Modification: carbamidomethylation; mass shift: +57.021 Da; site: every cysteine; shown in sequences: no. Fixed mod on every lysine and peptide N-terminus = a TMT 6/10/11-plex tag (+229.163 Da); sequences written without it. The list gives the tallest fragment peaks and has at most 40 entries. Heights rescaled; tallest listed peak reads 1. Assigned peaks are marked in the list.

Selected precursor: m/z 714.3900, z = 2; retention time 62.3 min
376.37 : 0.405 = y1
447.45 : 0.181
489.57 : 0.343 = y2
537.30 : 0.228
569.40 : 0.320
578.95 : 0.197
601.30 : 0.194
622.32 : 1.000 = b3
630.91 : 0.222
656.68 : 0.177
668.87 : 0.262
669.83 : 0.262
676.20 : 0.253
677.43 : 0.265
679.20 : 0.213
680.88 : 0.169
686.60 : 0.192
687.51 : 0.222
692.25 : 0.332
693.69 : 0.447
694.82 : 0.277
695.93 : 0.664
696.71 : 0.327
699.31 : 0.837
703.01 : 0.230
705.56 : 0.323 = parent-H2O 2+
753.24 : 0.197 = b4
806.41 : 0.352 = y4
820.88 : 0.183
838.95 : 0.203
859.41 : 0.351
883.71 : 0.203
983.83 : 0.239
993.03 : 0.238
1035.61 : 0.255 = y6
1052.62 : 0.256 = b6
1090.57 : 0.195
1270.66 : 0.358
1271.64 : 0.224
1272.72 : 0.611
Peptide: YNDMWLK (probable)
Theoretical neutral mass: 1426.7685 Da
Precursor error: -2.1 ppm
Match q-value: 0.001
Order not shown by the fragments: N2-D3

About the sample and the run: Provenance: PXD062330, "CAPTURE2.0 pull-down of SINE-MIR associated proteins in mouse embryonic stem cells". The origin of the sample is Mus musculus. Sample details: strain: embryonic stem cells; material: cells; extract: CAPTURE2.0 biotin pull-down (biotinylated dCas9 with MIR-targeting sgRNAs). For digestion, trypsin was used. Instrument and fragmentation method: Orbitrap Eclipse, CID. The fragment scans are low resolution (about ±0.5 m/z).